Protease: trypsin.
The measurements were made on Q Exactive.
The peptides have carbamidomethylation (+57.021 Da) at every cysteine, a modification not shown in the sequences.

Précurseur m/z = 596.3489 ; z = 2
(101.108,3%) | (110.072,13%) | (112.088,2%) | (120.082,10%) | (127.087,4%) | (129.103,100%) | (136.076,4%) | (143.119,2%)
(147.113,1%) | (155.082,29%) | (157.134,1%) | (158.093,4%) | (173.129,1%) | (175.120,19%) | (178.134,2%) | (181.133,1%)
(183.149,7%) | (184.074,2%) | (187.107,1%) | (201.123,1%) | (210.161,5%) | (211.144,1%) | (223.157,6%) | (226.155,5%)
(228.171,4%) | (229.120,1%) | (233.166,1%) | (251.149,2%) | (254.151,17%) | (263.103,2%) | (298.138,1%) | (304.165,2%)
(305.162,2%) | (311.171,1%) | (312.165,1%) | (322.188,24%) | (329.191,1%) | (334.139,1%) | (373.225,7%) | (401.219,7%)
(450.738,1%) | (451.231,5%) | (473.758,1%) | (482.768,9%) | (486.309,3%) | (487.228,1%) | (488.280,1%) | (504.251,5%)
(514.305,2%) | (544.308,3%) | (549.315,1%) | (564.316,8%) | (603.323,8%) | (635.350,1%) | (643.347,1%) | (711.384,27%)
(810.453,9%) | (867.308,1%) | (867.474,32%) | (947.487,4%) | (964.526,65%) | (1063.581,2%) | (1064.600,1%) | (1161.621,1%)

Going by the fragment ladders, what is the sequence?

Given a precursor m/z of 596.3489 and a charge of 2+, the neutral mass equals 1190.683 Da.

Series: y; read from: C-terminus; start: water plus a proton (19.018):
y1 175.120: +156.102 = R
y2 322.188: +147.068 = F
y3 451.231: +129.043 = E
y4 564.316: +113.085 = L/I
y5 711.384: +147.068 = F
y6 810.453: +99.069 = V
y7 867.474: +57.021 = G
y8 964.526: +97.052 = P
MH+ minus the last y ion: 227.16 = a gap that could be K + V

So far the sequence reads (227.16 Da)PGVFLEFR, with masses in place of the unread parts. Read L as L or I.

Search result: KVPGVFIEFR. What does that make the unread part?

227.16 Da is KV, whose residues add up to 227.163.
Whole peptide: calculated 1190.681 Da, measured 1190.683.

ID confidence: 99%
Peak identities:
mz,ion
101.108,a1
112.088,imm. R-NH3
120.082,imm. F
127.087,internal PG-CO
155.082,internal PG
158.093,y1-NH3
175.120,y1
210.161,b2-H2O
211.144,b2-NH3
228.171,b2
254.151,internal VPG
304.165,internal GVF
305.162,y2-NH3
322.188,y2
401.219,internal PGVF
451.231,y3
473.758,y8-H2O++
482.768,y8++
514.305,internal PGVFI
564.316,y4
643.347,internal PGVFIE
711.384,y5
810.453,y6
867.474,y7
964.526,y8